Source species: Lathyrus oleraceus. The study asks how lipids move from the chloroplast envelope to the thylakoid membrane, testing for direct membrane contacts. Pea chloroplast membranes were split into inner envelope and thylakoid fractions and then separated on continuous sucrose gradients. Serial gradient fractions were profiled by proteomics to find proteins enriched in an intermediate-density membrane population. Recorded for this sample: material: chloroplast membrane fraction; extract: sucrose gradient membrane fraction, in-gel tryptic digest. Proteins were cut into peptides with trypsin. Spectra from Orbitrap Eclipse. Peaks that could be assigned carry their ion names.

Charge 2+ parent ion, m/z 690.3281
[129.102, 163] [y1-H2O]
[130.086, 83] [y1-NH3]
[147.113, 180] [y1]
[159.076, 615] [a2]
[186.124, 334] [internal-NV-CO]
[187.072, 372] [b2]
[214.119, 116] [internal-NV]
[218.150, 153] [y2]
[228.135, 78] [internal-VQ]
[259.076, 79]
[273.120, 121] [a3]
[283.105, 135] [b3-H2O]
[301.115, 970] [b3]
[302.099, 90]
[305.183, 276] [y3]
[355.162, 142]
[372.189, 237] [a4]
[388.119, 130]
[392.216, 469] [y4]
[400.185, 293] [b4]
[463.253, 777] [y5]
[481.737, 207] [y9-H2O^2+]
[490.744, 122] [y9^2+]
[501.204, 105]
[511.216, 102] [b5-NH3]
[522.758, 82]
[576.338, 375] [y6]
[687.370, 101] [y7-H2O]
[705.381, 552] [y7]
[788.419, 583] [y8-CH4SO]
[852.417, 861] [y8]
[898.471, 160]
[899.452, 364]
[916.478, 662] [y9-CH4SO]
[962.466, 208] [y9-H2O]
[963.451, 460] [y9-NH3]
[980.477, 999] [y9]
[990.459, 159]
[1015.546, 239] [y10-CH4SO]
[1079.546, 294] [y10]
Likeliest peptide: DANVQM(ox)EIASSAK
How sure: firm, 99%
Calculated monoisotopic mass: 1378.6398 Da
Precursor mass error: +1.3 ppm
Bond coverage: 11 of 12
From protein: AIG1-type G domain-containing protein (KIW84_050071, A0A9D4WKN5)
Residues: 967-979
Species: Pisum sativum
Residues whose order the peaks leave open: D1-A2